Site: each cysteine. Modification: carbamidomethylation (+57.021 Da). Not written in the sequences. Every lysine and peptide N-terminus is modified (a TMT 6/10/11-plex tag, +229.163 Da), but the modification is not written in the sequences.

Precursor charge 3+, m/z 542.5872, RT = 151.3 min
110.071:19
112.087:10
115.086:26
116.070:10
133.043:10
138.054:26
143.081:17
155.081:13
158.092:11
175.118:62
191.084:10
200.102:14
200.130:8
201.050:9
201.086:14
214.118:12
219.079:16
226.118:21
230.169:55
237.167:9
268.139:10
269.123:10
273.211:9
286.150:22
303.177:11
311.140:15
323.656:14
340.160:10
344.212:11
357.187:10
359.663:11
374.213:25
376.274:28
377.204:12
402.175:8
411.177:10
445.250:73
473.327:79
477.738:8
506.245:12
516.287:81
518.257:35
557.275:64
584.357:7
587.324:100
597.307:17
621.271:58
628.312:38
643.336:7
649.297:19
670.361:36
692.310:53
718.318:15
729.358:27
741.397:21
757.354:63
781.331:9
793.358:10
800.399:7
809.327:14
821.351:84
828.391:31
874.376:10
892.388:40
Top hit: M[Oxidation]EDAEAM[Oxidation]AAAAQR
ID confidence: 0.99
Modified residues: oxidation on M1 and oxidation on M7
Theoretical neutral mass: 1624.7388 Da
Precursor error: +0.6 ppm
Bonds covered: 12 of 12
Organism: Chlamydomonas reinhardtii
Precursor neutral mass: 1624.740 Da
Ions assigned: 112.087 [imm R-NH3], 115.086 [internal-AA-CO], 143.081 [internal-AA], 158.092 [y1-NH3], 175.118 [y1], 191.084 [internal-AM[Oxidation]-CO], 200.102 [internal-AQ], 201.086 [internal-AE], 214.118 [internal-AAA], 219.079 [internal-AM[Oxidation]], 230.169 [cleaved tag], 286.150 [y2-NH3], 303.177 [y2], 357.187 [y3-NH3], 374.213 [y3], 377.204 [b1], 445.250 [y4], 506.245 [b2], 516.287 [y5], 557.275 [b3-CH4SO], 587.324 [y6], 621.271 [b3], 628.312 [b4-CH4SO], 670.361 [y7-CH4SO], 692.310 [b4], 741.397 [y8-CH4SO], 757.354 [b5-CH4SO], 793.358 [a5], 821.351 [b5], 828.391 [b6-CH4SO], 874.376 [b6-H2O], 892.388 [b6]

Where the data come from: The sample is from Chlamydomonas reinhardtii. Recorded for this sample: method: TMT 6-plex, Q Exactive Plus. enzyme=trypsin. The technique used to fragment the peptides was HCD.